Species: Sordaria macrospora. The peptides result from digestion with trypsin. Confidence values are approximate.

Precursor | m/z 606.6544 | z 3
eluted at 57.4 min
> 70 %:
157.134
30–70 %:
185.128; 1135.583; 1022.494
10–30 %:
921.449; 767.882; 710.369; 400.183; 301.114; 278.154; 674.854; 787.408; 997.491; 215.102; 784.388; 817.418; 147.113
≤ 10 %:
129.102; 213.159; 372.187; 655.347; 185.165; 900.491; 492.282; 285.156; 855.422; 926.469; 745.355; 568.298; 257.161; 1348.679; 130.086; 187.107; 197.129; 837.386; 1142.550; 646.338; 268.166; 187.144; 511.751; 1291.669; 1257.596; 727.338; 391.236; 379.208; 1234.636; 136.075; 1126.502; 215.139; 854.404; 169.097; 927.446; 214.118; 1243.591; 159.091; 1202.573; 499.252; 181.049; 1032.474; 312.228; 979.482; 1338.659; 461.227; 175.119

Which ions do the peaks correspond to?
- y1 +K, 147.113
- y2 +M, 278.154
- y3 +L, 391.236
- y4 +T, 492.282
- y5 +Y, 655.347
- y6 +E, 784.388
- y7 +H, 921.449
- y7^2, 461.227
- y8 +T, 1022.494
- y8^2, 511.751
- y9 +I, 1135.583
- y9^2, 568.298
- y10 +V, 1234.636
- y11 +G, 1291.669
- y11^2, 646.338
- y12 +G, 1348.679
- y12^2, 674.854
- y13^2 +A, 710.369
- y14^2 +D, 767.882
- y15^2 +V, 817.418
- b2 +AI, 185.128
- y1-18, 129.102
- y1-17, 130.086
- a2, 157.134
- int IV-28, 185.165
- int VD-28, 187.107
- int IT-28, 187.144
- int IT-18, 197.129
- int IV, 213.159
- int GGV, 214.118
- int VD, 215.102
- int IT, 215.139
- int AGGV, 285.156
- int DAGG, 301.114
- immonium Y, 136.075

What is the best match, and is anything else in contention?
AIVDAGGVITHEYTLMK - 0.99